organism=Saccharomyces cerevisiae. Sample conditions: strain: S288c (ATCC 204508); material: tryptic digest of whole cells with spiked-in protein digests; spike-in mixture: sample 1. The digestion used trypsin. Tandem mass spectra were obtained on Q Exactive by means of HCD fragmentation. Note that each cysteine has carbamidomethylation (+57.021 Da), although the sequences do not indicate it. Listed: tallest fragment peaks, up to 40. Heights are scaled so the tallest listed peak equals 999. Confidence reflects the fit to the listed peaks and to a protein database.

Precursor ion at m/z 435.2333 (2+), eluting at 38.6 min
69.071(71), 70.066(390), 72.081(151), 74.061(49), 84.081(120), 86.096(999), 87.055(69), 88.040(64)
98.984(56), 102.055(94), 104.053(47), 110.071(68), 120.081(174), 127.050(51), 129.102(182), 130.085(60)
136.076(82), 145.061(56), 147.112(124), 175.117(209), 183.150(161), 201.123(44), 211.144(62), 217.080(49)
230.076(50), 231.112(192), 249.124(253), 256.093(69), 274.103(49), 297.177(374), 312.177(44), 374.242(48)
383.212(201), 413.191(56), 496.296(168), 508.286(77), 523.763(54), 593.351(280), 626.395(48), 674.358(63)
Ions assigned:
y1+: 175.12
y2+: 312.18
y3+: 383.21
y4+: 496.30
y5+: 593.35
y5++: 297.18
a1+: 102.06
a2+: 249.12
internal PL-CO: 183.15
internal PL: 211.14
imm(P): 70.07
imm(L/I): 86.10
imm(H): 110.07
imm(F): 120.08
Peptide: EFPLAHR
Confidence: 0.99
Modified residues: none
Calculated mass: 868.4555 Da
Precursor error: -4.0 ppm
Explained intensity: 64%
From protein: 5-aminolevulinate synthase, mitochondrial (HEM1, P09950)
Measured neutral mass: 868.452 Da
Order not shown by the fragments: E1-F2